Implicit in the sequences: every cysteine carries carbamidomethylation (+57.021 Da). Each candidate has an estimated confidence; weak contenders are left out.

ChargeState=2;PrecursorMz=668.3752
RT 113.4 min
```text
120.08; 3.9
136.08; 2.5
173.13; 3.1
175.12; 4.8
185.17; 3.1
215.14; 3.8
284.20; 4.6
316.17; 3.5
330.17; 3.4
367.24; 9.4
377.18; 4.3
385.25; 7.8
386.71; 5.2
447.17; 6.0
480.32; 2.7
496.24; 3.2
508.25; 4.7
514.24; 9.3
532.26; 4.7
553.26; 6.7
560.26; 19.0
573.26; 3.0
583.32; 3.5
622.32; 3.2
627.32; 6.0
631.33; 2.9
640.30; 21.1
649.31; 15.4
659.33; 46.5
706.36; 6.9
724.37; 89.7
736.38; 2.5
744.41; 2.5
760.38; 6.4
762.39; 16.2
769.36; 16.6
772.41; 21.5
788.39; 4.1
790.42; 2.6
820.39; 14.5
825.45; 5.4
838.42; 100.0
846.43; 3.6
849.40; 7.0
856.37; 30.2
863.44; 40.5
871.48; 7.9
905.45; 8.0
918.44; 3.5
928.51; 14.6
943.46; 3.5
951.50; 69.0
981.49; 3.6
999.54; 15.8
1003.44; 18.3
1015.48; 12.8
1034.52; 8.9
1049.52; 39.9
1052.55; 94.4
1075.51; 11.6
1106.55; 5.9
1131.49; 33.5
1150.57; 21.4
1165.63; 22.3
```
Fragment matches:
175.12	y1
377.18	y3
514.24	y4
627.32	y5
724.37	y6
838.42	y7
951.50	y8
1052.55	y9
1165.63	y10
583.32	y10^2
284.20	b3
385.25	b4
706.36	y6-H2O
367.24	b4-H2O
480.32	b5-H2O
215.14	int LT
Putative peptide: GLLTINPLHSDR, 99%
Elemental formula: C58H98N18O18
Mass error: +3.9 ppm
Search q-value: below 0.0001
Measured neutral mass: 1334.736 Da
Likely also present: NATWTLSNLCR/2 at m/z 668.33, with y5 649.31, y6 762.39, y7 863.44, y8 1049.52, y9 1150.57

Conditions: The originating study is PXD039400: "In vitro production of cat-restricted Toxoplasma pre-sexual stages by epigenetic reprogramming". Species listed for the study: Homo sapiens and Toxoplasma gondii RH. Sample details: strain: RH AP2XII-1 mAID / AP2XI-2 mAID; material: infected human foreskin fibroblast cells; genotype: AP2XII-1 and AP2XI-2 conditional double knockdown (auxin-inducible degron); treatment: indole-3-acetic acid (AP2 depletion); time: 48 h; medium: DMEM with 10% fetal bovine serum. The peptides come from proteins digested with trypsin. The instrument was Q Exactive HF.